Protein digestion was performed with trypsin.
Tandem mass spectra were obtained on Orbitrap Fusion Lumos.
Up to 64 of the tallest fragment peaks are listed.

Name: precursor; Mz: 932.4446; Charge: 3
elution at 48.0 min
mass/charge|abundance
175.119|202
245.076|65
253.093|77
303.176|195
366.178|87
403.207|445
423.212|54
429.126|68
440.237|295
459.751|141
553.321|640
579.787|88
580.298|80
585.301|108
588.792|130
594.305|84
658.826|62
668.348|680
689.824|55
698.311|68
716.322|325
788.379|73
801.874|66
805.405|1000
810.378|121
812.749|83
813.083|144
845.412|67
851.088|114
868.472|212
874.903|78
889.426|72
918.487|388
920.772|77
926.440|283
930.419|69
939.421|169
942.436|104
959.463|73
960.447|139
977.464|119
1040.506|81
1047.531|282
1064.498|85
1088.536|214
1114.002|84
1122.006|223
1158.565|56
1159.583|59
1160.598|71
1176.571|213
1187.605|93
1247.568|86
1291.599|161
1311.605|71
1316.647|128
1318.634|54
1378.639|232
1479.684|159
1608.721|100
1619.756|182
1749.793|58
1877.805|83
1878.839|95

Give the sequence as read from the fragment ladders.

The precursor's neutral mass is 2794.312 Da, given m/z 932.4446 and charge 3+.

Reading from the C-terminal end, the y series starts at water plus a proton (19.018):
y1 175.119: +156.101 = R
y2 303.176: +128.057 = Q
y3 440.237: +137.061 = H
y4 553.321: +113.084 = L/I
y5 668.348: +115.027 = D
y6 805.405: +137.057 = H
y7 918.487: +113.082 = L/I
y8 1047.531: +129.044 = E
y9 1176.571: +129.040 = E
y10 1291.599: +115.028 = D
y11 1378.639: +87.040 = S
y12 1479.684: +101.045 = T
y13 1608.721: +129.037 = E
From the last y ion to the whole peptide (MH+): 1186.60 = an unresolved gap

b ions in order from the N-terminus, measured from a proton (1.007):
b2 245.076: +244.069 = a gap that may be D + E, or M(+15.99) + P (this step gives no order)
b ion 716.322: +471.246 = an unresolved gap
b ion 960.447: +244.125 = a gap that may be F + P, or L/I + M (this step gives no order)
b ion 1088.536: +128.089 = K
b ion 1187.605: +99.069 = V
b ion 1316.647: +129.042 = E
b ion 1619.756: +303.109 = an unresolved gap

The steps fix (244.069 Da)(471.246 Da)(244.125 Da)KVETSDEELHDLHQR, where a mass stands for residues that they leave open. L is written for L/I.

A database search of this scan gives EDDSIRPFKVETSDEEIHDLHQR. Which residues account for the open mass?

ED weighs 244.070, for the gap of 244.069.
DSIR weighs 471.244, for the gap of 471.246.
PF weighs 244.121, for the gap of 244.125.
Its calculated mass is 2794.316 Da, and the precursor gives 2794.312.

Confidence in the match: almost certain, 99%
Interpreted peaks: 175.119: y1, 245.076: b2, 253.093: HD internal, 303.176: y2, 366.178: IHD internal, 403.207: y6^2, 423.212: y3-NH3, 429.126: b4-H2O, 440.237: y3, 459.751: y7^2, 553.321: y4, 579.787: y9-H2O^2, 585.301: b10-H2O^2, 588.792: y9^2, 594.305: b10^2, 658.826: b11^2, 668.348: y5, 689.824: y11^2, 698.311: b6-H2O, 716.322: b6, 788.379: y6-NH3, 801.874: b14-NH3^2, 805.405: y6, 810.378: b14^2, 812.749: y20^3, 813.083: y20^3 M+1, 851.088: y21^3, 874.903: b15^2, 889.426: y22^3, 918.487: y7, 926.440: precursor-H2O^3, 930.419: b16-H2O^2, 939.421: b16^2, 942.436: b8-H2O, 960.447: b8, 1040.506: y17^2, 1047.531: y8, 1064.498: b18^2, 1088.536: b9, 1122.006: b19^2, 1158.565: y9-H2O, 1176.571: y9, 1187.605: b10, 1291.599: y10, 1316.647: b11, 1378.639: y11, 1479.684: y12, 1608.721: y13, 1619.756: b14